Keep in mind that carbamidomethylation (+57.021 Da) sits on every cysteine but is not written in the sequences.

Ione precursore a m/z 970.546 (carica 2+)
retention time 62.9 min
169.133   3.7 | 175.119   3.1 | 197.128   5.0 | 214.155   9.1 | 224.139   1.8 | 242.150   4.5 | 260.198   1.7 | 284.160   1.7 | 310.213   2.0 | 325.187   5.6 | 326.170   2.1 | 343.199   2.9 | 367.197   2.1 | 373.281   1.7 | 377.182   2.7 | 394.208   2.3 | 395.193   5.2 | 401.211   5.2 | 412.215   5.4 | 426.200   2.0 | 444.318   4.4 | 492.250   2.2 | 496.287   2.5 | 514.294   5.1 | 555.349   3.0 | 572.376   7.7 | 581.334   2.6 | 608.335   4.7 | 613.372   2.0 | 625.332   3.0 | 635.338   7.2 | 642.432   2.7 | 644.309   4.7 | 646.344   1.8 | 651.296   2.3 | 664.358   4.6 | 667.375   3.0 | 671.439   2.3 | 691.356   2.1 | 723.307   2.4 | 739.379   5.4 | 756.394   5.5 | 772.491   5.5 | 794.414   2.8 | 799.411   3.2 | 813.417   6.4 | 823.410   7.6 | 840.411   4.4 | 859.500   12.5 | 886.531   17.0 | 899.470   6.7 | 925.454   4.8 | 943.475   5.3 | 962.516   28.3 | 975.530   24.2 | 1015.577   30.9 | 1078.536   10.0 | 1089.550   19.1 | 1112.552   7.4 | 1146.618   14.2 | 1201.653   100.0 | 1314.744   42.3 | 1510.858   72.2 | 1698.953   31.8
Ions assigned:
* 260.198 = y2
* 373.281 = y3
* 444.318 = y4
* 572.376 = y5
* 671.439 = y6
* 772.491 = y7
* 886.531 = y8
* 1015.577 = y9
* 1201.653 = y10
* 1314.744 = y11
* 1510.858 = y13
* 1698.953 = y15
* 242.150 = b2
* 343.199 = b3
* 555.349 = y5-NH3
* 224.139 = b2-H2O
* 325.187 = b3-H2O
* 326.170 = b3-NH3
* 412.215 = b4-H2O
* 608.335 = b6-H2O
* 214.155 = a2
* 169.133 = int(PV-CO)
* 197.128 = int(PV)
* 284.160 = int(SPV)
* 310.213 = int(PVL)
* 625.332 = int(PVLWE)
* 739.379 = int(PVLWEN)
ID: QITSPVLWENTVQALLK
Match probability: 0.99
Other contenders: none
Modified residues: none
Chemical formula: C89H146N22O26
Calculated mass: 1939.0779 Da
Backbone bonds with an ion: 13 of 16
Neutral mass: 1939.077 Da
Order not shown by the fragments: Q1-I2, P5-V6, L16-K17

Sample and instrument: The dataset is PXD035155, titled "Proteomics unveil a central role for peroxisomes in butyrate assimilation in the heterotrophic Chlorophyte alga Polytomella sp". Sample origin: Polytomella sp. SAG 198.80. Sample conditions: strain: SAG 198.80; material: cells; medium: HAP medium with acetate (1 gC/L); time: exponential growth phase. Protease: trypsin. Spectra were acquired on Q Exactive HF.